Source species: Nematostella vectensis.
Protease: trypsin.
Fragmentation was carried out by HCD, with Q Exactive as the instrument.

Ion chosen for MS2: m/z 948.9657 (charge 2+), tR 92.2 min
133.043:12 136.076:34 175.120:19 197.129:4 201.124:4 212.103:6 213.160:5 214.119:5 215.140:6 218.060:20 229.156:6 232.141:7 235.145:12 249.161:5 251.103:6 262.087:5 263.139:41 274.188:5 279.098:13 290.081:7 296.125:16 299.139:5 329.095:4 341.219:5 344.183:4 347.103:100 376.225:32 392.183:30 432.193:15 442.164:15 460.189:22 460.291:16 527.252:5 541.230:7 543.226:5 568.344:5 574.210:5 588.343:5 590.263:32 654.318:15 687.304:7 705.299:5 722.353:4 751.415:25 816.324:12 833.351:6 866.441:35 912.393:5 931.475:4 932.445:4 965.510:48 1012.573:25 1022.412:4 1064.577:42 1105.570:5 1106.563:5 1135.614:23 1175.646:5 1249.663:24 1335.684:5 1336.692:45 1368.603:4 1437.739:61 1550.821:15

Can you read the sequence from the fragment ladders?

The neutral mass calculated from the precursor m/z 948.9657 and charge 2+ is 1895.917 Da.

y fragments, read from the C-terminus, starting with one water and one proton (19.018):
y1 175.120: +156.102 = R
y2 274.188: +99.068 = V
y4 460.291: +186.103 = a gap that may be S + V (this step gives no order)
y5 588.343: +128.052 = Q
y6 751.415: +163.072 = Y
y7 866.441: +115.026 = D
y8 965.510: +99.069 = V
y9 1064.577: +99.067 = V
y10 1135.614: +71.037 = A
y11 1249.663: +114.049 = N
y12 1336.692: +87.029 = S
y13 1437.739: +101.047 = T
y14 1550.821: +113.082 = L/I
How far from the last y ion to MH+? 346.10 = a gap that may be C(+57.02) + W (this step gives no order)

b ladder as read from the N-terminus, with a proton (1.007) as the base:
b2 218.060: +217.053 = a gap that may be C(+57.02) + G (this step gives no order)
b3 347.103: +129.043 = E
b4 460.189: +113.086 = L/I
b ion 833.351: +373.162 = a gap, left open

Together the steps give (217.053 Da)ELTSNAVVDYQ(186.103 Da)VR, with each open stretch written as its mass. L stands for leucine or isoleucine, which have the same mass.

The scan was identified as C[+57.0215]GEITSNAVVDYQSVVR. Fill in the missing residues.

Gap 217.053 -> C[+57.0215]G (217.052)
Gap 186.103 -> SV (186.100)
The whole peptide comes to 1895.905 Da, against 1895.917 measured.

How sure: 0.99
Fragment assignments: 347.103: b3+, 1437.739: y13+, 965.510: y8+, 1336.692: y12+, 1064.577: y9+, 866.441: y7+, 136.076: imm(Y), 751.415: y6+, 1249.663: y11+, 1135.614: y10+, 460.189: b4+, 218.060: b2+, 175.120: y1+, 460.291: y4+, 432.193: a4+, 1550.821: y14+, 279.098: DY internal, 816.324: b8-NH3+, 133.043: a1+, 215.140: IT internal, 251.103: DY-CO internal, 833.351: b8+, 543.226: b5-H2O+, 588.343: y5+, 274.188: y2+, 197.129: IT-H2O internal, 344.183: EIT internal, 329.095: b3-H2O+